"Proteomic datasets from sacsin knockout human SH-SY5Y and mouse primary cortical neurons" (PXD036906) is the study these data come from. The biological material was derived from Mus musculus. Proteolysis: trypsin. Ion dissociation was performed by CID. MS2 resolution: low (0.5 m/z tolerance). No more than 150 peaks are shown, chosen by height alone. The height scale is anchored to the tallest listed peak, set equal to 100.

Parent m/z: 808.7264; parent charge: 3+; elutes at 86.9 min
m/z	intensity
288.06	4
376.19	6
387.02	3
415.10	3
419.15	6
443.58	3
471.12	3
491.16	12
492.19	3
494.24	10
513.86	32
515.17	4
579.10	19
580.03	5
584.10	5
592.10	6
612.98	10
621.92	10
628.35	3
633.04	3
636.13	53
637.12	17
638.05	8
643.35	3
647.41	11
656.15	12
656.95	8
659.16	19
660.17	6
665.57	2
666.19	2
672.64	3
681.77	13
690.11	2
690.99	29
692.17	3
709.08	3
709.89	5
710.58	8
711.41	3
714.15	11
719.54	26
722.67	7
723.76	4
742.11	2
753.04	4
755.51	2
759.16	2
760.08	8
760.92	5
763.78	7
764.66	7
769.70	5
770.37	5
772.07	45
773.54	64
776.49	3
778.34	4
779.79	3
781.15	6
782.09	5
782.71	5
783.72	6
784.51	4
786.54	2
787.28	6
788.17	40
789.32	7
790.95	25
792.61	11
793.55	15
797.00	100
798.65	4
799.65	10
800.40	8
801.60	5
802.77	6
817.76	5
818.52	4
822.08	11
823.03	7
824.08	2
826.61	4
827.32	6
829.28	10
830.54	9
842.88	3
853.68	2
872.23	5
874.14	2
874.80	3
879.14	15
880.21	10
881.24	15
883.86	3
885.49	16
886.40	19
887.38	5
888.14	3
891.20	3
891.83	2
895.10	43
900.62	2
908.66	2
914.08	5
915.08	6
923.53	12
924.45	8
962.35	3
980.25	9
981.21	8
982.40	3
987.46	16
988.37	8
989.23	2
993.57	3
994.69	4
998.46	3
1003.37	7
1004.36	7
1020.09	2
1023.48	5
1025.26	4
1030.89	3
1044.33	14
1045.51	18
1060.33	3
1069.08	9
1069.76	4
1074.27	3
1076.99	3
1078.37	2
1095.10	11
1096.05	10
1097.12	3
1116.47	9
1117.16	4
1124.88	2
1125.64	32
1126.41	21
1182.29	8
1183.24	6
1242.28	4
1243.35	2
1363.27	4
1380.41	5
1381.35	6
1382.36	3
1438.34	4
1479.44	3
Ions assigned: y2+ +LR (288.06); y3+ +M (419.15); y4+ +C[Carbamidomethyl] (579.10); y5+ +G (636.13); y6+ +W (822.08); y7+ +G (879.14); y8+ +T (980.25); y9+ +D (1095.10); y10+ +S (1182.29); y12+ +PT (1380.41); y12++ (690.99); y13++ +G (719.54); b2+ +[TMT6plex]-NF (491.16); b4+ +PA (659.16); b5+ +I (772.07); b6+ +G (829.28); b7+ +G (886.40); b8+ +T (987.46); b8++ (494.24); b9+ +G (1044.33); b11++ +PT (621.92); b14++ +SDT (773.54); b16++ +GW (895.10); b17++ +G (923.53); b19++ +C[Carbamidomethyl]M (1069.08); b20++ +L (1125.64); y12-H2O++ (681.77); b12-H2O++ (656.15); b20-H2O++ (1116.47); b2+ iso1 (492.19); y4+ iso1 (580.03); y5+ iso1 (637.12); b4+ iso1 (660.17); y6+ iso1 (823.03); y7+ iso1 (880.21); b7+ iso1 (887.38); b8+ iso1 (988.37); y10+ iso1 (1183.24)
Rank 1: [TMT6plex]-NFPAIGGTGPTSDTGWGC[Carbamidomethyl]MLR
P(correct): 99%
Modified residues: a TMT 6/10/11-plex tag on the N-terminus and carbamidomethylation on C18 | Calculated mass: 2423.1565 Da | Intensity explained: 45% | Cleavages seen: 17 of 20 | Protein match: Cysteine protease ATG4B (Atg4b, Q8BGE6) | Taxon: Mus musculus | Stretches of unproven order: N1-F2, P3-A4, P10-T11